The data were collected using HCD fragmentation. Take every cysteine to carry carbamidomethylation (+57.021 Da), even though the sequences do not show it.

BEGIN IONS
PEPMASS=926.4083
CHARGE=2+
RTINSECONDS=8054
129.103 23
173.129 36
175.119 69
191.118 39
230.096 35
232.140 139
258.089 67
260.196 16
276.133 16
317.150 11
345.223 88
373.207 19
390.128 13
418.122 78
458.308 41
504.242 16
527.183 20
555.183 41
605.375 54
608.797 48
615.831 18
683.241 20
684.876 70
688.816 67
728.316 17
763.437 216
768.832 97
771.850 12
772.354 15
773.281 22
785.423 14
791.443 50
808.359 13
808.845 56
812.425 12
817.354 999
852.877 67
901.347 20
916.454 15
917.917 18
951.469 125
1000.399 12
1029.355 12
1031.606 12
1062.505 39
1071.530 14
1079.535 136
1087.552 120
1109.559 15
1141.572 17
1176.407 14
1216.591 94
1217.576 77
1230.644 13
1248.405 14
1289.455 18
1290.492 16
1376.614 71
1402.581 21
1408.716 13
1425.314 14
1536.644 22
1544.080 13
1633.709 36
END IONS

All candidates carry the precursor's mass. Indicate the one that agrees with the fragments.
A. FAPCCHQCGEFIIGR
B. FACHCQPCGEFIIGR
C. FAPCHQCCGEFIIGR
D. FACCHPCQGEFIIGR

Candidate A. Count the b and y ions that match: 19 for A, 11 for B, 15 for C and 11 for D.

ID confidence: 0.99
Interpreted peaks: {"175.119": "y1", "191.118": "a2", "230.096": "internal PC-CO", "232.140": "y2", "258.089": "internal PC", "345.223": "y3", "418.122": "internal PCC", "458.308": "y4", "555.183": "internal PCCH", "605.375": "y5", "608.797": "y10++", "683.241": "internal PCCHQ", "688.816": "y11++", "768.832": "y12++", "773.281": "b6", "791.443": "y7", "808.359": "y13-H2O++", "808.845": "y13-NH3++", "817.354": "y13++", "852.877": "y14++", "901.347": "b7", "951.469": "y8", "1062.505": "y9-NH3", "1079.535": "y9", "1216.591": "y10", "1376.614": "y11", "1536.644": "y12", "1633.709": "y13"}